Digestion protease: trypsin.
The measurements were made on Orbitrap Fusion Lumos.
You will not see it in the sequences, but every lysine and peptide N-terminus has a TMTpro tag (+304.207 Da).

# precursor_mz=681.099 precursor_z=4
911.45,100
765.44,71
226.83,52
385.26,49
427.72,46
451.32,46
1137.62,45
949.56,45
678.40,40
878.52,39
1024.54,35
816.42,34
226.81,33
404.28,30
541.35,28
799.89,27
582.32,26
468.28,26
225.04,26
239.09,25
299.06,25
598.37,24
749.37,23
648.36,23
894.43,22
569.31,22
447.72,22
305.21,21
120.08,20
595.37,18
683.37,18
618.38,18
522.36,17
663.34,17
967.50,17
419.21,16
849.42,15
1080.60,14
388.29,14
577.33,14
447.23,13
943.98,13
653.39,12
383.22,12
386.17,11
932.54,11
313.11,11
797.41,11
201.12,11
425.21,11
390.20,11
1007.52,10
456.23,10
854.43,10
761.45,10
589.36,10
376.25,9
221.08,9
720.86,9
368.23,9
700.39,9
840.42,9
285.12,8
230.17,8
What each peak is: y3 = 385.26; y5 = 541.35; y6 = 678.40; y7 = 765.44; y7 2+ = 383.22; y8 = 878.52; y9 = 949.56; y10 = 1080.60; y11 = 1137.62; y11 2+ = 569.31; y13 2+ = 663.34; y14 2+ = 720.86; y15 2+ = 749.37; y16 2+ = 799.89; y17 2+ = 849.42; b1 = 468.28; b2 = 582.32; b3 = 683.37; b4 = 797.41; b5 = 854.43; b6 = 911.45; b7 = 1024.54; y3-NH3 = 368.23; y9-NH3 = 932.54; y17-H2O 2+ = 840.42; b6-NH3 = 894.43; b7-NH3 = 1007.52; int. VT = 201.12; cleaved tag = 305.21
Match: YNTNGGIVTGDGMGMALSHGVPLR - secure, 99%
Elemental formula: C110[13C]7H190N32[15N]2O36S2
Calculated monoisotopic mass: 2720.3699 Da
Backbone bonds with an ion: 19 of 23
Neutral mass: 2720.367 Da
Order not fixed by the main ion series: G12-M13, G20-V21, P22-R24